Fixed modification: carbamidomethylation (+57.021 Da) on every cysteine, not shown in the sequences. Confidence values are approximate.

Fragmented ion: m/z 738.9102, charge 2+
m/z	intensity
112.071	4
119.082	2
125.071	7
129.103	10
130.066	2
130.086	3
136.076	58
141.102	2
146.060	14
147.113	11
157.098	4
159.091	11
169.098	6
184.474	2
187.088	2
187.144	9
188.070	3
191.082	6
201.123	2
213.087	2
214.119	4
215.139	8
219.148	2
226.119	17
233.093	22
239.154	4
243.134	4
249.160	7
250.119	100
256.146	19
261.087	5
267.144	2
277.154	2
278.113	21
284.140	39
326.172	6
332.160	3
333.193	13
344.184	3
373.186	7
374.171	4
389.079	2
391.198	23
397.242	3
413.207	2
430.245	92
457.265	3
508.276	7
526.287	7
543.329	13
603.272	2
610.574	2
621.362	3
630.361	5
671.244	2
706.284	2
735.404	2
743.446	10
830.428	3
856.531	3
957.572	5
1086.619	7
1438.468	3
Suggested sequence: NYLETILSLPWK - near certain
Matched intensity: 78%; Bond coverage: 10 of 11; Source protein: Lon protease (lon, S5ZQV9); Position in protein: 300-311; Observed mass: 1475.806 Da; Residues whose order the peaks leave open: N1-Y2
Peaks accounted for: 129.103 y1-H2O, 130.086 y1-NH3, 136.076 imm. Y, 147.113 y1, 159.091 imm. W, 187.144 int. TI-CO, 201.123 int. LS, 215.139 int. TI, 243.134 int. LE, 249.160 int. YL-CO, 250.119 a2, 256.146 int. PW-CO, 261.087 b2-NH3, 277.154 int. YL, 278.113 b2, 284.140 int. PW, 326.172 int. LET-H2O, 333.193 y2, 344.184 int. LET, 373.186 b3-H2O, 374.171 b3-NH3, 391.198 b3, 430.245 y3, 457.265 int. LETI, 543.329 y4, 603.272 b5-H2O, 630.361 y5, 743.446 y6, 830.428 b7-NH3, 856.531 y7, 957.572 y8, 1086.619 y9

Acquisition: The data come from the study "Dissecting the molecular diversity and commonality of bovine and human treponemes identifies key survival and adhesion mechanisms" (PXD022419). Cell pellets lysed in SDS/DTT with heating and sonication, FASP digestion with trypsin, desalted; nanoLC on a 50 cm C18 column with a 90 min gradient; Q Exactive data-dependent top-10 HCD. Proteolytic enzyme: trypsin. The mass spectrometer used for acquisition was Q Exactive.